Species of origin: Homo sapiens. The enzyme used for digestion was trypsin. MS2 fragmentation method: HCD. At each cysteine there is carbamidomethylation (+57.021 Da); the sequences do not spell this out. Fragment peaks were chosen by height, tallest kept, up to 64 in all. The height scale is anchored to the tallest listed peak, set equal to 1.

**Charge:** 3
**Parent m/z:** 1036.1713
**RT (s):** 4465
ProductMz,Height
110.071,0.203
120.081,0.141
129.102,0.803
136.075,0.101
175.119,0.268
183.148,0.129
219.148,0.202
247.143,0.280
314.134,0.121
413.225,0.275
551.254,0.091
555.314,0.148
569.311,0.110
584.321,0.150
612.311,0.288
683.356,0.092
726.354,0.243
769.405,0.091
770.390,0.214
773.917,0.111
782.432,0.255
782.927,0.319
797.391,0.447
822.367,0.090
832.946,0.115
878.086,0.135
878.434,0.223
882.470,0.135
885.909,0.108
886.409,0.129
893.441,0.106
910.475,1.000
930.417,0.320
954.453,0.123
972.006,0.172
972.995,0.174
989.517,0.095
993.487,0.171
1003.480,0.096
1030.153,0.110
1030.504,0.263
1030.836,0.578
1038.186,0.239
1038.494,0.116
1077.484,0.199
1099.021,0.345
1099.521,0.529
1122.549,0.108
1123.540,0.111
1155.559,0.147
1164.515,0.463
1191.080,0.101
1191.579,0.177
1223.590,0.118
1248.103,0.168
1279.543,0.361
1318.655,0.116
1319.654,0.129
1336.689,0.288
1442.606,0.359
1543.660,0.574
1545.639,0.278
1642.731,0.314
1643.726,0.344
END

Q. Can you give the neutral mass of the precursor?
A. That works out to 3105.492 Da: (m/z − 1.00728) × 3.

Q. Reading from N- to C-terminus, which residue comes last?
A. R, that is, arginine.

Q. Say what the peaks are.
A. b8 (910.475), precursor-NH3 3+ iso1 (1030.836), y13 (1543.660), y19 2+ iso1 (1099.521), y10 (1164.515), b7 (797.391), y11 (1279.543), y12 (1442.606), y19 2+ (1099.021), y14 iso1 (1643.726), y8 (930.417), b14 2+ iso1 (782.927), y14 (1642.731), b12 (1336.689), b5 (612.311), b2 (247.143), y3 (413.225), y1 (175.119), precursor-NH3 3+ (1030.504), b14 2+ (782.432), b6 (726.354), y7 (770.390), imm H (110.071), a2 (219.148), y9 (1077.484), y21 2+ iso1 (1191.579), b17 2+ (972.006), y22 2+ (1248.103), a5 (584.321), internal PDTLK (555.314), y20 2+ (1155.559), imm F (120.081), y15 2+ iso1 (886.409), b12-NH3 (1319.654), internal PDT (314.134), b11 (1223.590), b12-H2O (1318.655), b15 2+ (832.946), b14-NH3 2+ (773.917), y5 (569.311), precursor-H2O 3+ (1030.153), y15 2+ (885.909), b10 (1122.549), b8-NH3 (893.441), imm Y (136.075), y21 2+ (1191.080), b9-H2O (989.517), y6 (683.356)

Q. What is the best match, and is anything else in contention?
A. VFLDHNALPDTLKVTYDSFCSNGVTHR, 0.99

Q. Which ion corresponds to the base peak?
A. The ion b8 gives the peak at m/z 910.475; it corresponds to the first 8 residues (VFLDHNAL), charge 1+.

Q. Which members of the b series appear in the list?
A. b2, b5, b6, b7, b8, b10, b11, b12, b14, b15 and b17.

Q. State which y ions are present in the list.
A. y1, y3, y5, y6, y7, y8, y9, y10, y11, y12, y13, y14, y15, y19, y20, y21 and y22.